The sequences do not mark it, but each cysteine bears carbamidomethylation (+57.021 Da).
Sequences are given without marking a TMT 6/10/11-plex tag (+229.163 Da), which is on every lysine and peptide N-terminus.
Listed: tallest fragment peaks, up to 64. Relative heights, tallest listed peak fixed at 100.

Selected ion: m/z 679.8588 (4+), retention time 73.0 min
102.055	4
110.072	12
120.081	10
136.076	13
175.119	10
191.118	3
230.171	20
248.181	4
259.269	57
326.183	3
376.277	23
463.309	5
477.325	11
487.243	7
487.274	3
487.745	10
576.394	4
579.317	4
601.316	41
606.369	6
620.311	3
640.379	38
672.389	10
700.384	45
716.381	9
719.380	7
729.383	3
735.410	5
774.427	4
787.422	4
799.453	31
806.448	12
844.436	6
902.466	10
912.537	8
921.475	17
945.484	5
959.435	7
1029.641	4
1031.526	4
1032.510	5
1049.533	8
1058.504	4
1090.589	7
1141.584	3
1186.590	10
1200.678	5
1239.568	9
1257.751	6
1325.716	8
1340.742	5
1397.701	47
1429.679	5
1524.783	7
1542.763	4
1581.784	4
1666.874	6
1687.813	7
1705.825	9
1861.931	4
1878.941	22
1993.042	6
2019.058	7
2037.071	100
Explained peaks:
102.055  immonium E
110.072  immonium H
136.076  immonium Y
230.171  whole tag
376.277  y(1)+
477.325  y(2)+
487.274  b(3)+
601.316  b(4)+
606.369  y(3)+
672.389  a(5)+
700.384  b(5)+
735.410  y(4)+
799.453  b(6)+
806.448  y(5)+
912.537  b(7)+
921.475  y(6)+
1031.526  y(7)-H2O+
1032.510  y(7)-NH3+
1049.533  y(7)+
1186.590  y(8)+
1429.679  y(10)+
1542.763  y(11)+
1687.813  y(12)-H2O+
1705.825  y(12)+
Candidates, best first:
1. EGANVVIVYLNEHQDAEETK: 0.99
Molecular formula: C113[13C]8H192N28[15N]2O40
Monoisotopic mass: 2715.4121 Da
Precursor mass error: -2.2 ppm
Intensity explained: 40%
Bond coverage: 16 of 19
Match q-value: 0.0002

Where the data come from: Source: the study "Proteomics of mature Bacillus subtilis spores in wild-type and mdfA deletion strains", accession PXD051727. Species sampled: Bacillus subtilis PY79. The sample: strain: PY79; material: mature spores; extract: high pH reversed-phase peptide fraction; fraction: 2. Protease: trypsin. Note that the instrument was Orbitrap Fusion.